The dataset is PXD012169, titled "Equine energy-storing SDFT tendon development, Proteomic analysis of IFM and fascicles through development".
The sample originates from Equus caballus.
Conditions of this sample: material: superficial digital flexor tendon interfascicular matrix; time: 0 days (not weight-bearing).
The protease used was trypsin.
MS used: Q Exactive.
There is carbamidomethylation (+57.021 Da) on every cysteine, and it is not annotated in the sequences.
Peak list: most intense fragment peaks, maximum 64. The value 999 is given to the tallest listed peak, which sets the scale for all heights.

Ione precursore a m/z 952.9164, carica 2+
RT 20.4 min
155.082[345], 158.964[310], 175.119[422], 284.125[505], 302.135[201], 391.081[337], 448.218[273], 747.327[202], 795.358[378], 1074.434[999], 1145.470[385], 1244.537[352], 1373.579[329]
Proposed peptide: ATEMVEVAPDDEEGGAER
Match probability: 0.90
PTMs: none | Monoisotopic mass: 1903.8106 Da | Precursor mass error: +4.0 ppm | Matched intensity: 74% | Bond coverage: 7 of 17 | From protein: Caveolae associated protein 1 (CAVIN1, F7CS30) | Species: Equus caballus | Measured neutral mass: 1903.818 Da | Stretches of unproven order: A1-E3, M4-V5, P9-D11, E12-E17
Ions assigned:
155.082[345] "b2-H2O", 158.964[310] "unassigned", 175.119[422] "y1", 284.125[505] "b3-H2O", 302.135[201] "b3", 391.081[337] "unassigned", 448.218[273] "unassigned", 747.327[202] "y7", 795.358[378] "unassigned", 1074.434[999] "y10", 1145.470[385] "y11", 1244.537[352] "y12", 1373.579[329] "y13"